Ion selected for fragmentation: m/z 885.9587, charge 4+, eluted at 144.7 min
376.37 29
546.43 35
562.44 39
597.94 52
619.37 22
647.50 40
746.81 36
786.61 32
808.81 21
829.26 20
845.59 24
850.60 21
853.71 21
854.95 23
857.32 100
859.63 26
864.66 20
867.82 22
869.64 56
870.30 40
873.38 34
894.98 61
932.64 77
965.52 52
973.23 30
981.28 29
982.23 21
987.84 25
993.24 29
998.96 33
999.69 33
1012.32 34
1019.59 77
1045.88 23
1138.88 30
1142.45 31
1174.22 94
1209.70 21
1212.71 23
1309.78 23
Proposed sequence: [+229.1629]-QFAPIHAEAPEFMEM[+15.9949]SVEQEILVTGIK[+229.1629] with a sodium ion in place of a proton (+21.982 Da); the site is not settled - 0.20; or [+229.1629]-QFAPIHAEAPEFM[+15.9949]EMSVEQEILVTGIK[+229.1629] + a sodium ion in place of a proton (+21.982 Da) (site open) - 0.15
Localization is not certain.
Fragment annotation (best match): y1 (376.37), y3 (546.43), b8 2+ or y8 2+ (562.44), b9 2+ (597.94), y4 (647.50), b5 (786.61), y13 2+ (857.32), y6 (859.63), y15 2+ (987.84), y18 2+ (1174.22), y19 2+ or b19 2+ (1209.70), y21 2+ (1309.78)

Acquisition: Sample organism: Homo sapiens. Proteins were digested with trypsin. Acquisition details: instrument Orbitrap Fusion Lumos, fragmentation CID. Fragment m/z values are accurate only to about 0.5.